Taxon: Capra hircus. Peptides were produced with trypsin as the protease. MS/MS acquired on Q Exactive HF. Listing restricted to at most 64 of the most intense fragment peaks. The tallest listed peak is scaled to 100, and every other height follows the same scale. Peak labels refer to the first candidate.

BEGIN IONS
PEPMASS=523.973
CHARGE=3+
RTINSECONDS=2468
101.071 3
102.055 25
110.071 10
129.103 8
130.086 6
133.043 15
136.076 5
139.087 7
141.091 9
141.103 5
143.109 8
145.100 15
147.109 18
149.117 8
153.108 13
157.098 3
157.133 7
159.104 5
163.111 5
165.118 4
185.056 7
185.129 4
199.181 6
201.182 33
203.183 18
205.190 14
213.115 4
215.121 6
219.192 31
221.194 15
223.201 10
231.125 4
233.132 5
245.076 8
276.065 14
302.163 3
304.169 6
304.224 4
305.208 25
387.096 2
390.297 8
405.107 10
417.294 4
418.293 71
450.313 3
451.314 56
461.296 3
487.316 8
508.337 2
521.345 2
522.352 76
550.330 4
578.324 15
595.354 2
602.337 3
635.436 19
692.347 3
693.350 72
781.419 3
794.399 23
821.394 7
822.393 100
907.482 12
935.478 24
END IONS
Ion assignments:
| m/z | ion |
|---|---|
| 451.314 | y1+ |
| 522.352 | y2+ |
| 635.436 | y3+ |
| 418.293 | b1+ |
| 578.324 | b2+ |
| 693.350 | b3+ |
| 822.393 | b4+ |
| 935.478 | b5+ |
| 390.297 | a1+ |
| 550.330 | a2+ |
| 794.399 | a4+ |
| 907.482 | a5+ |
| 157.133 | IA-CO internal |
| 185.129 | IA internal |
| 245.076 | DE internal |
| 276.065 | C[Carbamidomethyl]D internal |
| 387.096 | C[Carbamidomethyl]DE-H2O internal |
| 405.107 | C[Carbamidomethyl]DE internal |
| 102.055 | Imm-E |
| 133.043 | Imm-C(cam) |
| 305.208 | whole tag |
Best match: [iTRAQ8plex]-IC[Carbamidomethyl]DELIAK[iTRAQ8plex]
Probability correct: 0.99
Runners-up: none found
Elemental formula: C55[13C]14H120N16[15N]2O20S
Calculated mass: 1568.9057 Da
Bond coverage: 7 of 7
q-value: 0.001
Measured neutral mass: 1568.897 Da
Stretches of unproven order: none